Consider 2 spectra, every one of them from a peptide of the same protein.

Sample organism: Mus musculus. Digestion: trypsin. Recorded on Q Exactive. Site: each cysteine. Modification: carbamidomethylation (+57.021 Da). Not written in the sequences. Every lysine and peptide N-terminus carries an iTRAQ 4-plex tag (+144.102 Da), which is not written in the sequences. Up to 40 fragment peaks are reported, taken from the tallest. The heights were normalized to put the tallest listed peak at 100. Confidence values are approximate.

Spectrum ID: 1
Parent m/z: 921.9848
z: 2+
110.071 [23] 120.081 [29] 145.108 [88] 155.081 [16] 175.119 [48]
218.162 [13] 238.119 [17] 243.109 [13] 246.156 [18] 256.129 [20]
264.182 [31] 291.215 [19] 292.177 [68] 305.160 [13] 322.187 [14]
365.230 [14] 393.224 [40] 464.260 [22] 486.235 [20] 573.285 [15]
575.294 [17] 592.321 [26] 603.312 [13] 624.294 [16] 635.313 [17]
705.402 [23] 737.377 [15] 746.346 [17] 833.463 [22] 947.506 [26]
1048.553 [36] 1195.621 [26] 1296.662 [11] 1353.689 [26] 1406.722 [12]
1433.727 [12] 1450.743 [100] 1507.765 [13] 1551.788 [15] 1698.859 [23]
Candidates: {"FTPGTFTNQIQAAFR": "confident"}
Annotation: 120.081 (Imm-F), 145.108 (cleaved tag), 155.081 (int(PG)), 175.119 (y1), 238.119 (int(TPG-H2O)), 243.109 (int(NQ)), 256.129 (int(TPG)), 264.182 (a1), 292.177 (b1), 305.160 (y2-NH3), 322.187 (y2), 365.230 (a2), 393.224 (b2), 464.260 (y4), 575.294 (y5-NH3), 592.321 (y5), 705.402 (y6), 833.463 (y7), 947.506 (y8), 1048.553 (y9), 1195.621 (y10), 1296.662 (y11), 1353.689 (y12), 1433.727 (b12-NH3), 1450.743 (b12), 1551.788 (y14)

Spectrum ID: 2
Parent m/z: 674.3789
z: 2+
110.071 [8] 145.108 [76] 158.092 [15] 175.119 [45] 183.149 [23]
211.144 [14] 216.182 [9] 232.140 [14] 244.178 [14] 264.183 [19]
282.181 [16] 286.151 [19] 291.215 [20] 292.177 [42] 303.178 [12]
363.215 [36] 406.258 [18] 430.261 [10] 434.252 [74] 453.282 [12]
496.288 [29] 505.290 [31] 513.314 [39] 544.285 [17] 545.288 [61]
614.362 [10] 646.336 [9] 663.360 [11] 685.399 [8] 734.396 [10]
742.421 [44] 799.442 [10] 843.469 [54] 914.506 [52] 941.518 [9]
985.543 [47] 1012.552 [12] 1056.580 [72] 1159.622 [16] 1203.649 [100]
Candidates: {"FAAATGATPIAGR": "confident"}
Annotation: 145.108 (cleaved tag), 158.092 (y1-NH3), 175.119 (y1), 183.149 (int(PI-CO)), 211.144 (int(PI)), 232.140 (y2), 264.183 (a1), 282.181 (int(PIA)), 286.151 (y3-NH3), 292.177 (b1), 303.178 (y3), 363.215 (b2), 406.258 (a3), 434.252 (b3), 496.288 (y5-NH3), 505.290 (b4), 513.314 (y5), 614.362 (y6), 663.360 (b6), 685.399 (y7), 734.396 (b7), 742.421 (y8), 843.469 (y9), 914.506 (y10), 985.543 (y11), 1056.580 (y12)

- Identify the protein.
  Small ribosomal subunit protein uS2 (Rpsa, P14206).

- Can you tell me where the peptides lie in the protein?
  FAAATGATPIAGR (90-102), FTPGTFTNQIQAAFR (103-117).

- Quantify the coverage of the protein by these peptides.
  A total of 28 of 295 residues (9%).